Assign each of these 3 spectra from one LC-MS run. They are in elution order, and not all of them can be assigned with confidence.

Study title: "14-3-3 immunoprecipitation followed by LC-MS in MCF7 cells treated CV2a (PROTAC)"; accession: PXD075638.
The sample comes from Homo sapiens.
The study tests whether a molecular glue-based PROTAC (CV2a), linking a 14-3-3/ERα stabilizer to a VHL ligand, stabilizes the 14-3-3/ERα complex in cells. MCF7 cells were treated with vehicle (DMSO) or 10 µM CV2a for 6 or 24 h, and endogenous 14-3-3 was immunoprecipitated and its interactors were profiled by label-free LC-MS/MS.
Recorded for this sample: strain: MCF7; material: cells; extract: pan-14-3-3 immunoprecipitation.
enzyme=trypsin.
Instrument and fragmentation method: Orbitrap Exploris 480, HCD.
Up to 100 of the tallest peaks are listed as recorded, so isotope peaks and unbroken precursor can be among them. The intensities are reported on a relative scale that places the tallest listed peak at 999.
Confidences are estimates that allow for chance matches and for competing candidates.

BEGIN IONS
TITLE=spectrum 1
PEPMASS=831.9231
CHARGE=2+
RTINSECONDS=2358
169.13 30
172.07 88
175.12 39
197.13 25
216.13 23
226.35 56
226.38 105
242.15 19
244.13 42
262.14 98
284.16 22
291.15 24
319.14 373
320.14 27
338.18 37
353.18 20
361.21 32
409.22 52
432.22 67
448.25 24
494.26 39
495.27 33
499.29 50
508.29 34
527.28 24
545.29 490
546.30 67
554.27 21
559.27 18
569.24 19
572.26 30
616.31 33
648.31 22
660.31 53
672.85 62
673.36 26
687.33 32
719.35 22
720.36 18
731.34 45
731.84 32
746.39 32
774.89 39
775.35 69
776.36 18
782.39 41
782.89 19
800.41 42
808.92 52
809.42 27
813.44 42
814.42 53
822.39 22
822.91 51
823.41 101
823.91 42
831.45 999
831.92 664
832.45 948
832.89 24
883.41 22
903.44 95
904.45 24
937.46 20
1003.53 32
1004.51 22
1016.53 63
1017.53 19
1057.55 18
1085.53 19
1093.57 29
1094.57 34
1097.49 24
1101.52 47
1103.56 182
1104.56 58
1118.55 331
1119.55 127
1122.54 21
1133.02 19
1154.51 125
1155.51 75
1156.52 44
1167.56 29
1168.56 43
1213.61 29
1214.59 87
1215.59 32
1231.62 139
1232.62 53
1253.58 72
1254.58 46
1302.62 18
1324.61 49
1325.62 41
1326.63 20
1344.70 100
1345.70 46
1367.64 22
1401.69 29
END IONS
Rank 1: NGFIQSLKDDPSVS[+27.9949]K
Probability correct: 0.90
Interpreted peaks: 172.07 = b2+; 242.15 = int IQ; 244.13 = y2-H2O+; 262.14 = y2+; 284.16 = int PSV; 291.15 = a3+; 319.14 = b3+; 361.21 = y3+; 432.22 = b4+; 448.25 = y4+; 527.28 = y5-H2O+; 545.29 = y5+; 546.30 = y5+ iso1; 616.31 = y11++; 660.31 = y6+; 672.85 = y12++; 673.36 = y12++ iso1; 746.39 = y13++; 774.89 = y14++; 775.35 = y7+; 776.36 = y7+ iso1; 822.91 = prec-H2O++; 823.41 = prec-NH3++; 823.91 = prec-NH3++ iso1; 831.92 = prec++; 903.44 = y8+; 904.45 = y8+ iso1; 1003.53 = b9+; 1016.53 = y9+; 1017.53 = y9+ iso1; 1101.52 = b10-NH3+; 1103.56 = y10+; 1104.56 = y10+ iso1; 1118.55 = b10+; 1119.55 = b10+ iso1; 1213.61 = y11-H2O+; 1214.59 = y11-NH3+; 1215.59 = y11-NH3+ iso1; 1231.62 = y11+; 1232.62 = y11+ iso1; 1302.62 = b12+; 1344.70 = y12+; 1345.70 = y12+ iso1; 1401.69 = b13+

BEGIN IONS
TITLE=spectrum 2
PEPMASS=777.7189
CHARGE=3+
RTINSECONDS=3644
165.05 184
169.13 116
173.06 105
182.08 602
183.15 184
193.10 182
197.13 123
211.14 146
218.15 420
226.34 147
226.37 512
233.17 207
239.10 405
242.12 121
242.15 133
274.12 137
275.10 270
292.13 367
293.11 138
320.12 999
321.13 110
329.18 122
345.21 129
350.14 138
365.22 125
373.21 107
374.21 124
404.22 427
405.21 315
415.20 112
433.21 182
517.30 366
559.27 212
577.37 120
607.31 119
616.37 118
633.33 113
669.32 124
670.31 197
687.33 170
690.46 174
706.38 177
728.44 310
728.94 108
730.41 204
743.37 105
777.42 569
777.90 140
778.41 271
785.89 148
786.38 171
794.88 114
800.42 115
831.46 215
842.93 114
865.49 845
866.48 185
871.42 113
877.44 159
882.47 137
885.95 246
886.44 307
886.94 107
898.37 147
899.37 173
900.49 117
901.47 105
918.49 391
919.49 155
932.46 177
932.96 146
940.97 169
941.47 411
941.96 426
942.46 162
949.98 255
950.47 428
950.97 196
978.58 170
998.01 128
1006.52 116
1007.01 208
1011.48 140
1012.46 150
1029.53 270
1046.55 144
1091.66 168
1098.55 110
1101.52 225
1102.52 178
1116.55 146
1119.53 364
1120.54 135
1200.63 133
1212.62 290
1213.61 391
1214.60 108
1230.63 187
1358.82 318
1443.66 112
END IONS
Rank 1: no peptide assigned

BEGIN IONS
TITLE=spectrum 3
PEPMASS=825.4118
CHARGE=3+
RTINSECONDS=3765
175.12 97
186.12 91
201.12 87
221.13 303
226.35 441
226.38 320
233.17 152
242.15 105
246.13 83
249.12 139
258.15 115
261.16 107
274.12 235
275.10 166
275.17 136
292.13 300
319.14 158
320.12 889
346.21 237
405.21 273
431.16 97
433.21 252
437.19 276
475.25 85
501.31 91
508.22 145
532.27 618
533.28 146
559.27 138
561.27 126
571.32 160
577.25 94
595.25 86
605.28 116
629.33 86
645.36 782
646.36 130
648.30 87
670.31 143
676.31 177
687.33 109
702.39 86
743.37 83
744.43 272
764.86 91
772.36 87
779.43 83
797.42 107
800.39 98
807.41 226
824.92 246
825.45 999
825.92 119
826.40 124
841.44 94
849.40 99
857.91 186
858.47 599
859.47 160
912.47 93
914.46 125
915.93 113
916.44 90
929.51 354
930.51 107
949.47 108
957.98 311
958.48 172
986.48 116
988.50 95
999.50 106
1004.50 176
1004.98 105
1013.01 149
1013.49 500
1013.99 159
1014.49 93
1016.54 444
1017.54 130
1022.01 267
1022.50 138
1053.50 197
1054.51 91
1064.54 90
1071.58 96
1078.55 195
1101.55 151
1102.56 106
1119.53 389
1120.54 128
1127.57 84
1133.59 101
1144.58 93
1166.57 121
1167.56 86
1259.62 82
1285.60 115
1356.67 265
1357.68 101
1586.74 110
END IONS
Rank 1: NGFIQSLKDDPS[+27.9949]QSANVLGEAQK
Probability correct: 0.90
Interpreted peaks: 201.12 = int SL; 233.17 = int FI-CO; 242.15 = int IQ; 258.15 = y2-NH3+; 261.16 = int FI; 275.17 = y2+; 319.14 = b3+; 346.21 = y3+; 475.25 = y4+; 532.27 = y5+; 533.28 = y5+ iso1; 645.36 = y6+; 646.36 = y6+ iso1; 743.37 = b7-NH3+; 744.43 = y7+; 764.86 = b14-NH3++; 841.44 = y8-NH3+; 849.40 = y16-NH3++; 857.91 = y16++; 858.47 = y8+; 859.47 = y8+ iso1; 912.47 = y9-NH3+; 914.46 = y17++; 929.51 = y9+; 930.51 = y9+ iso1; 949.47 = y18-NH3++; 957.98 = y18++; 958.48 = y18++ iso1; 999.50 = y10-NH3+; 1013.01 = y19-H2O++; 1013.49 = y19-NH3++; 1013.99 = y19-NH3++ iso1; 1014.49 = y19-NH3++ iso2; 1016.54 = y10+; 1017.54 = y10+ iso1; 1022.01 = y19++; 1078.55 = y20++; 1127.57 = y11-NH3+; 1144.58 = y11+; 1259.62 = y12+; 1356.67 = y13+; 1357.68 = y13+ iso1; 1586.74 = y15+